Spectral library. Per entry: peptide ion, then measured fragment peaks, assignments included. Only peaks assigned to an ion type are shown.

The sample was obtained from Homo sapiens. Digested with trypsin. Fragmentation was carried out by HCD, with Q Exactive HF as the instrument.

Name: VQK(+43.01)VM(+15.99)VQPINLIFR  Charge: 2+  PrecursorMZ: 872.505
    175.119 23 <y1>
    211.108 15 <b2-NH3>
    228.134 58 <b2>
    243.182 6 <int K(+43.01)V-CO>
    247.111 15 <int VM(+15.99)>
    271.176 9 <int K(+43.01)V>
    300.165 6 <int QK(+43.01)>
    322.187 29 <y2>
    346.179 6 <int VM(+15.99)V>
    375.166 11 <int M(+15.99)VQ>
    382.208 33 <b3-NH3>
    399.235 86 <b3>
    418.210 6 <int K(+43.01)VM(+15.99)>
    435.272 19 <y3>
    481.272 6 <b4-NH3>
    498.303 19 <b4>
    517.277 6 <int K(+43.01)VM(+15.99)V>
    548.357 8 <y4>
    628.313 20 <b5-NH3>
    645.342 13 <b5>
    662.398 22 <y5>
    727.378 9 <b6-NH3>
    744.402 7 <b6>
    814.461 6 <y13-NH3++>
    983.567 16 <y8-NH3>
    1000.593 100 <y8>
    1099.661 68 <y9>
    1182.700 56 <y10-CH4SO>
    1246.698 71 <y10>
    1281.767 44 <y11-CH4SO>
    1345.765 45 <y11>
    1516.875 8 <y12>
Match probability: 90%